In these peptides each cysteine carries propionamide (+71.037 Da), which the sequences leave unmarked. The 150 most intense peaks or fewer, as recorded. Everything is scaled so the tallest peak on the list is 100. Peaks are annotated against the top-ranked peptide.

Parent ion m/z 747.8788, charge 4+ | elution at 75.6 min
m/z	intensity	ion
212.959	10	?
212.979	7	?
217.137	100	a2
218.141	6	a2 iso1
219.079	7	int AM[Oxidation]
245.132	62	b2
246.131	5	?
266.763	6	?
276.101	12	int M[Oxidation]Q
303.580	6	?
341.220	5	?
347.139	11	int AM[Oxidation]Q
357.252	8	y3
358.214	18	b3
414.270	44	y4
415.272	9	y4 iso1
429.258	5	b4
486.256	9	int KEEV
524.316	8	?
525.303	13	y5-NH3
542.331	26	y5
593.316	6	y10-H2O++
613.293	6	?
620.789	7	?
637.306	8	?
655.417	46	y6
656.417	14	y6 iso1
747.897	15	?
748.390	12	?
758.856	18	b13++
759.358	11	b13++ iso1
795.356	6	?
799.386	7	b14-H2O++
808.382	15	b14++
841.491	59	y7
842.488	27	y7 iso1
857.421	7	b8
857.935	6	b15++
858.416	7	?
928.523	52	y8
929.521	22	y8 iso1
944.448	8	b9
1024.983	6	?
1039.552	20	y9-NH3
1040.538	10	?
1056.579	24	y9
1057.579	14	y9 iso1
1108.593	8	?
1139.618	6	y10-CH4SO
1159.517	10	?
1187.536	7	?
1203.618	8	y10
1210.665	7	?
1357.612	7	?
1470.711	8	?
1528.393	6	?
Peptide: MLLADQGQSWKEEVVAM[Oxidation]QSWLQGPLK (confidence 99%)
Elemental formula: C133H210N34O40S2 | Calculated mass: 2987.4885 Da | Precursor error: -0.8 ppm | Explained intensity: 80% | Bond coverage: 16 of 25 | Precursor neutral mass: 2987.486 Da | Residues whose order the peaks leave open: M1-L2, D5-Q8, W10-E13, P24-K26

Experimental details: Sample source (organism): Bos taurus. Conditions of this sample: strain: German Holstein; material: kidney cortex and medulla; medium: total mixed ration, 15% crude protein. Digestion was done with trypsin. MS instrument: Q Exactive HF.